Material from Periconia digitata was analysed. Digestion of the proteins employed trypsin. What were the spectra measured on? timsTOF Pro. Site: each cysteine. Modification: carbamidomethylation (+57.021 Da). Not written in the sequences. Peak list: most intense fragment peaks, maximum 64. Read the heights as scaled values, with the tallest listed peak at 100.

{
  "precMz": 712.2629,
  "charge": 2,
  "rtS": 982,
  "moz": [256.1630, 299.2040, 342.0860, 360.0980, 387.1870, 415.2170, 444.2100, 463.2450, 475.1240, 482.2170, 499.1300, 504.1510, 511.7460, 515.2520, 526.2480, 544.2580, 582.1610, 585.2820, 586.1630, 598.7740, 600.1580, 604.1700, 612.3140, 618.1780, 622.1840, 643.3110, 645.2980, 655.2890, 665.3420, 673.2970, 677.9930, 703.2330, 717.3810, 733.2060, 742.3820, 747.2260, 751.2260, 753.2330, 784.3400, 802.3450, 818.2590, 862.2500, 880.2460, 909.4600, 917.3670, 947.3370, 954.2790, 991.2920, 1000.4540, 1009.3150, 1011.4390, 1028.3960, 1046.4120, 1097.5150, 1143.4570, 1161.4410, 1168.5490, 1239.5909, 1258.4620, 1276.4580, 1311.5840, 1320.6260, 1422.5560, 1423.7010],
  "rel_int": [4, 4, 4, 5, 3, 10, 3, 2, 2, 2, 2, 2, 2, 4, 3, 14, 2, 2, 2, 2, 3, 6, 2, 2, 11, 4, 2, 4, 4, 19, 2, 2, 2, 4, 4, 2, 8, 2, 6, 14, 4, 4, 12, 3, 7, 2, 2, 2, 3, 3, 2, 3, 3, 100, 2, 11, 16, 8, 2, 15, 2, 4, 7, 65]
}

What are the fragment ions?
622.18 -> y5+, 751.23 -> y6+, 1009.32 -> y8+, 415.22 -> b4+, 544.26 -> b5+, 673.30 -> b6+, 802.35 -> b7+, 917.37 -> b8+, 1046.41 -> b9+, 1161.44 -> b10+, 1276.46 -> b11+, 360.10 -> y3-H2O+, 604.17 -> y5-H2O+, 733.21 -> y6-H2O+, 862.25 -> y7-H2O+, 991.29 -> y8-H2O+, 526.25 -> b5-H2O+, 655.29 -> b6-H2O+, 784.34 -> b7-H2O+, 1028.40 -> b9-H2O+, 1258.46 -> b11-H2O+

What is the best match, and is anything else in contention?
TLEAEEEDEDDE (99%)

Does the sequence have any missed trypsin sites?
Missed cleavages: none.

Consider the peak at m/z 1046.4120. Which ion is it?
The peak at m/z 1046.4120 is b9+: the first 9 residues (TLEAEEEDE), charge 1+.